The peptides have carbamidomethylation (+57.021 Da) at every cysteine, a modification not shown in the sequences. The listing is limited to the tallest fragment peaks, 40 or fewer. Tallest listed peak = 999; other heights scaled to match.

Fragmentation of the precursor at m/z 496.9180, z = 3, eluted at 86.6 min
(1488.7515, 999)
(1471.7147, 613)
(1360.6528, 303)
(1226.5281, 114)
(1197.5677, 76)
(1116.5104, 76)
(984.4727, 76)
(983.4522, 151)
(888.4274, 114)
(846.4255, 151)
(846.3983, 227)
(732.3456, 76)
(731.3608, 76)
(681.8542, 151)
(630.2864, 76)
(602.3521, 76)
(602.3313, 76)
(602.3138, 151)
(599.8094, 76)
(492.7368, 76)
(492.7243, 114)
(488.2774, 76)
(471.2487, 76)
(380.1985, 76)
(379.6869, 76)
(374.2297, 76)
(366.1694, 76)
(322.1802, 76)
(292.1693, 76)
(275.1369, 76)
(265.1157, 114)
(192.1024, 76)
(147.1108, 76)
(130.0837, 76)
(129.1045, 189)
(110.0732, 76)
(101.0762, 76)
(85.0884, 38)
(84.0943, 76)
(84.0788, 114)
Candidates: {"KYTIHDENNQVK": "95%"}
Modified residues: none; Theoretical neutral mass: 1487.7369 Da; Matched intensity: 62%; Bonds covered: 9 of 11; Organism: Helicobacter pylori; Measured neutral mass: 1487.732 Da
Fragment assignments: 1488.75 -> p; 1360.65 -> y11; 846.40 -> y7; 129.10 -> y1-H2O; 983.45 -> y8; 84.08 -> K-NH3 immonium; 492.72 -> b8-NH3^2; 1226.53 -> b10-NH3; 110.07 -> H immonium; 130.08 -> y1-NH3; 147.11 -> y1; 275.14 -> b2-NH3; 292.17 -> b2; 322.18 -> b5^2; 366.17 -> internal-IHD; 374.23 -> y3; 379.69 -> b6^2; 471.25 -> y4-NH3; 488.28 -> y4; 602.33 -> y5; 731.36 -> y6; 984.47 -> b8-NH3; 1197.57 -> y10

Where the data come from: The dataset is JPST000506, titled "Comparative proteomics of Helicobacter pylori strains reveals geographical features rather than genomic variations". The sample: organism: Helicobacter pylori. Protease used: trypsin.